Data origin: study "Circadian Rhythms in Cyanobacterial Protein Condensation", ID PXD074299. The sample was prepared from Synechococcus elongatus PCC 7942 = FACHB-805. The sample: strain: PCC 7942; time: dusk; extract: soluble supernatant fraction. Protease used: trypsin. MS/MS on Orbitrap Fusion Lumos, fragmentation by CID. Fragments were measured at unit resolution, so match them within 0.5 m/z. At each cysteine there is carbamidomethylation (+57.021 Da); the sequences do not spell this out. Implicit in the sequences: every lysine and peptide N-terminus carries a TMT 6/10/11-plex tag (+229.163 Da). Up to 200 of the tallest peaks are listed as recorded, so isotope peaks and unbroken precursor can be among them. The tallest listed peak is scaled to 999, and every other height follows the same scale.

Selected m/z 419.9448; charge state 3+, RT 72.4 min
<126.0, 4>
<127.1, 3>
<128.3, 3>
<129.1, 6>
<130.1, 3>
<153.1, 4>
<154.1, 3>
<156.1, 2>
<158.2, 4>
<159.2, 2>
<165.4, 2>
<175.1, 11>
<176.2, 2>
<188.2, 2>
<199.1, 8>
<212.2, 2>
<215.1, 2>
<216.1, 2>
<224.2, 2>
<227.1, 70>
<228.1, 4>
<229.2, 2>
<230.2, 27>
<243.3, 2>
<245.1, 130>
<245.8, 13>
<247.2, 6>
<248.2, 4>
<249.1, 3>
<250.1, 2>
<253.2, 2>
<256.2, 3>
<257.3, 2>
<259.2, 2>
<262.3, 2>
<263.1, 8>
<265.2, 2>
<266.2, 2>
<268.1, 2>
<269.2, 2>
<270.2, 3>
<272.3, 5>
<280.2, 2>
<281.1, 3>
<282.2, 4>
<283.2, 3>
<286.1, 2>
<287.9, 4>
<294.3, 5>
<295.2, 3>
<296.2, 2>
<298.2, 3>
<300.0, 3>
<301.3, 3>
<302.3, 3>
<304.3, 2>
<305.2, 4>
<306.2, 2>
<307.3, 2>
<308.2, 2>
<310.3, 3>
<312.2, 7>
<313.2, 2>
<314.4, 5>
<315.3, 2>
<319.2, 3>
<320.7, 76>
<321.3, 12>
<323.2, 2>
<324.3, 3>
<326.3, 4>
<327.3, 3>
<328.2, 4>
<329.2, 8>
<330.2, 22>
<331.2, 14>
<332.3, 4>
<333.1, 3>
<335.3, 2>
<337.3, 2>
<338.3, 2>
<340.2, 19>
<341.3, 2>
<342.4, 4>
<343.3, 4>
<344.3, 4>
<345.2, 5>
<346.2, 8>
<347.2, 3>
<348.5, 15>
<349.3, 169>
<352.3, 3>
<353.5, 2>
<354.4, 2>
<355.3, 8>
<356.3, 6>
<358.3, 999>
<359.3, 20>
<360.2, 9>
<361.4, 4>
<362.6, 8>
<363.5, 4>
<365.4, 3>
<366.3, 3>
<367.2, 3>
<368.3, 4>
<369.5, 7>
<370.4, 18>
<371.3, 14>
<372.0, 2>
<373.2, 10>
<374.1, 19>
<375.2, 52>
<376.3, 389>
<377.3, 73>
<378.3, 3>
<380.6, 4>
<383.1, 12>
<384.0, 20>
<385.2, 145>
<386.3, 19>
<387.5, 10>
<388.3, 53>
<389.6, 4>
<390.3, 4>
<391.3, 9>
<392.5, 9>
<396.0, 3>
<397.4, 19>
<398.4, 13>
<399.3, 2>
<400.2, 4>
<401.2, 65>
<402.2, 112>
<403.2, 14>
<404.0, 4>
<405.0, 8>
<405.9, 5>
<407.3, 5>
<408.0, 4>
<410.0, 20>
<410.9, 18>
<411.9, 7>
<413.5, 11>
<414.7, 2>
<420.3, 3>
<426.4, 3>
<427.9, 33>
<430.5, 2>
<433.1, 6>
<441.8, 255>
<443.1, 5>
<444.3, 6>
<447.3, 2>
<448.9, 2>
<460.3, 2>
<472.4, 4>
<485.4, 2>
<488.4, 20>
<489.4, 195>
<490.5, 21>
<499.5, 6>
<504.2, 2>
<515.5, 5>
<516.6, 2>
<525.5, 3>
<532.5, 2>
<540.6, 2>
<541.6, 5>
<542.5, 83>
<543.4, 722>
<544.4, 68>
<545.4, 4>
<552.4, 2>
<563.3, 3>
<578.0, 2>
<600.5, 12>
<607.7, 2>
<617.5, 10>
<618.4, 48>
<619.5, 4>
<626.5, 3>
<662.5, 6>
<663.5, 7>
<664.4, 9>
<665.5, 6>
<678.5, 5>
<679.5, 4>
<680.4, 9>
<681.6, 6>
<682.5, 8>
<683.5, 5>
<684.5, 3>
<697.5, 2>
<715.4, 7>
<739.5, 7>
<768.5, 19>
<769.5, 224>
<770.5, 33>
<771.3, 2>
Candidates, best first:
* LTVPEIK, confident
Molecular formula: C53[13C]8H106N10[15N]2O15; Theoretical neutral mass: 1256.8110 Da; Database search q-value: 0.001; Protein match: Phycobiliprotein ApcE (apcE, P28035); Protein's organism: Synechococcus sp.; Observed mass: 1256.813 Da
Peak assignments:
- y1+, 376.3
- y2+, 489.4
- y2++, 245.1
- y3+, 618.4
- y4++, 358.3
- b3+, 543.4
- b4++, 320.7
- b5+, 769.5
- b5++, 385.2
- b6++, 441.8
- y4-H2O++, 349.3
- y1+ isotope, 377.3
- y2+ isotope, 490.5
- b3+ isotope, 544.4
- y3+ isotope, 619.5
- b5+ isotope, 770.5